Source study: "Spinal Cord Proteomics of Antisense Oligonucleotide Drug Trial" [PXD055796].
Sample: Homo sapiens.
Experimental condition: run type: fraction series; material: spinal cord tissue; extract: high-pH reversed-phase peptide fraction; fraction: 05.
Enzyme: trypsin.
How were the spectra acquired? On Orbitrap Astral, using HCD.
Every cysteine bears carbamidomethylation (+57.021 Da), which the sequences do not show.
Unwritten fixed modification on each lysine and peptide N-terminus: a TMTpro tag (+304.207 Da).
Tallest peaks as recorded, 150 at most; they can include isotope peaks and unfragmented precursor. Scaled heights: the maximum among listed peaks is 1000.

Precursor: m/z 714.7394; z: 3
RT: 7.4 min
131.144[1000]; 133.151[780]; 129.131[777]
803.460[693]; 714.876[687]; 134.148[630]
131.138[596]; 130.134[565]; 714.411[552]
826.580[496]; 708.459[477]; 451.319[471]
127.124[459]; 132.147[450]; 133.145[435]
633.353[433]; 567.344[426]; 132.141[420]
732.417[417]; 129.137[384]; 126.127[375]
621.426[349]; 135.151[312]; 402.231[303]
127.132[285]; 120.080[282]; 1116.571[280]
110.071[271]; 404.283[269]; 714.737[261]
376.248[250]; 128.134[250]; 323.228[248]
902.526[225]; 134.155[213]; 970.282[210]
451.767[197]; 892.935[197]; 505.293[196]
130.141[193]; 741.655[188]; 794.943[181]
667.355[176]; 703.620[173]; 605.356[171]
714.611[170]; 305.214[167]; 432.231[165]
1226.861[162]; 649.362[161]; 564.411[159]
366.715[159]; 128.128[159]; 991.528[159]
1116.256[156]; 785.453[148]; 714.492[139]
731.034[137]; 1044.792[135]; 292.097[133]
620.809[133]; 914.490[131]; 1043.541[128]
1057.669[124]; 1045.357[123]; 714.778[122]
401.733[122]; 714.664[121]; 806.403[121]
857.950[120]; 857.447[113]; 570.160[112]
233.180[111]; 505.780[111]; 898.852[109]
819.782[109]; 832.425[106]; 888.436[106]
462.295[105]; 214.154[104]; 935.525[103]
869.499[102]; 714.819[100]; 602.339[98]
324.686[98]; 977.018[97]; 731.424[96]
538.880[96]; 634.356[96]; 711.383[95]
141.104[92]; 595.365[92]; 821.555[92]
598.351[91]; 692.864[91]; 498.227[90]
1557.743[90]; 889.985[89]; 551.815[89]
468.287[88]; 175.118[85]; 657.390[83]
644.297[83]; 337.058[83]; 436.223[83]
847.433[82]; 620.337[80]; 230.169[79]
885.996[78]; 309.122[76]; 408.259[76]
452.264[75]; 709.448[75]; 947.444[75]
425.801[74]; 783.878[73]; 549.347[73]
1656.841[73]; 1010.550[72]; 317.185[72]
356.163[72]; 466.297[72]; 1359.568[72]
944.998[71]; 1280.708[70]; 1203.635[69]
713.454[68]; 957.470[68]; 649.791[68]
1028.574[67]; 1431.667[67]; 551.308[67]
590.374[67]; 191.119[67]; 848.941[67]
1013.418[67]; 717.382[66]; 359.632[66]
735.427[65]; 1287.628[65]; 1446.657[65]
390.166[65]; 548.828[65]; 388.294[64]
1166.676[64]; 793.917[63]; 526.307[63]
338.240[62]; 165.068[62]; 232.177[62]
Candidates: {"AEGAVAVSGM[Oxidation]QLSGLK": "very strong"}
Molecular formula: C80[13C]14H162N20[15N]4O29S | Precursor error: -2.2 ppm | Source protein: Periaxin (PRX, Q9BXM0) | Residues: 1112-1127 | Protein's organism: Homo sapiens | Residues whose order the peaks leave open: G3-A4, S8-G9, M10-L12
Fragment matches:
mz,ion
451.319,y1
564.411,y2
621.426,y3
708.459,y4
548.828,y7++
376.248,b1
505.293,b2
633.353,b4
732.417,b5
803.460,b6
902.526,b7
466.297,y6-H2O++
785.453,b6-H2O
1028.574,b9-H2O
605.356,a4
714.737,precursor+++
292.097,internal SGM[Oxidation]
305.214,cleaved tag
126.127,tag reporter
127.124,tag reporter
127.132,tag reporter
128.128,tag reporter
128.134,tag reporter
129.131,tag reporter
129.137,tag reporter
130.134,tag reporter
130.141,tag reporter
131.138,tag reporter
131.144,tag reporter
132.141,tag reporter
132.147,tag reporter
133.145,tag reporter
133.151,tag reporter
134.148,tag reporter
134.155,tag reporter
135.151,tag reporter
634.356,b4 iso1